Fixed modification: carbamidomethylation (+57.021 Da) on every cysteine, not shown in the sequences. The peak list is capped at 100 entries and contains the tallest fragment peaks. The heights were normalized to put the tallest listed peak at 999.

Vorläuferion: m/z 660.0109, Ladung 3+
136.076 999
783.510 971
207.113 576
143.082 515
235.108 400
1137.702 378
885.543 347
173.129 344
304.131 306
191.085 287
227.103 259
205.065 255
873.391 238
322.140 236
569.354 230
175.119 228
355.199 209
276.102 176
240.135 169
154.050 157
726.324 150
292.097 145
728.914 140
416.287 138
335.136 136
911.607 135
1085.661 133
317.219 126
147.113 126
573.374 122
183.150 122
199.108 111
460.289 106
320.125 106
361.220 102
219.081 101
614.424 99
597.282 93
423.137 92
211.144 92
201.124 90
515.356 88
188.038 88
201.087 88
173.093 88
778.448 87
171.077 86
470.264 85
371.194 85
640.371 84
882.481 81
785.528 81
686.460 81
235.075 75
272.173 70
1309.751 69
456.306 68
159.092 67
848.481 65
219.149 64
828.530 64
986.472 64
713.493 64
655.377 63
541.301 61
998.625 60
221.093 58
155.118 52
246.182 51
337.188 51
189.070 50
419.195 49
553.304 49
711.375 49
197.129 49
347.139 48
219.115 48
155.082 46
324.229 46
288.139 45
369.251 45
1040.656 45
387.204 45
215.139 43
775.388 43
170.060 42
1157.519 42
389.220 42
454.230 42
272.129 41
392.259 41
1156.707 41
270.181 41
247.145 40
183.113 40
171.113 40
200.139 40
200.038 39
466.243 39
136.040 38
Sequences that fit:
1) SMGM[Oxidation]VFGDPEKPLLVSVR, 50%
2) SM[Oxidation]GMVFGDPEKPLLVSVR, 50%
Protein's organism: Nitrospira moscoviensis
Peaks accounted for for the first candidate:
| m/z | ion |
|---|---|
| 175.119 | y1 |
| 191.085 | a2 |
| 219.081 | b2 |
| 276.102 | b3 |
| 304.131 | int(GM[Oxidation]V) |
| 320.125 | int(FGD) |
| 324.229 | int(PLL) |
| 337.188 | int(PEK-H2O) |
| 355.199 | int(PEK) |
| 361.220 | y3 |
| 392.259 | y7++ |
| 419.195 | int(VFGD) |
| 423.137 | b4 |
| 456.306 | y8++ |
| 460.289 | y4 |
| 569.354 | y10++ |
| 573.374 | y5 |
| 655.377 | y12++ |
| 686.460 | y6 |
| 728.914 | y13++ |
| 778.448 | y14++ |
| 783.510 | y7 |
| 911.607 | y8 |
| 1040.656 | y9 |
| 1137.702 | y10 |
| 1309.751 | y12 |
Looks chimeric with: YASLGDVVVVAVK (2+, m/z 660.38): y1 147.113, b2 235.108, y2 246.182, y3 317.219, b3 322.140, y4 416.287, y5 515.356, y6 614.424, y7 713.493, y9 885.543, y10 998.625, y11 1085.661

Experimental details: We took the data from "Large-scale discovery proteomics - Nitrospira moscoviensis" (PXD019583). Derived from Nitrospira moscoviensis. The sample: strain: M-1; genome: NZ_CP011801.1; material: cells; medium: NOB mineral salts medium with nitrite; setting: membrane bioreactor, steady state; extract: membrane protein fraction (DDM solubilised). Peptides were generated by digestion with trypsin. MS/MS acquired on Q Exactive.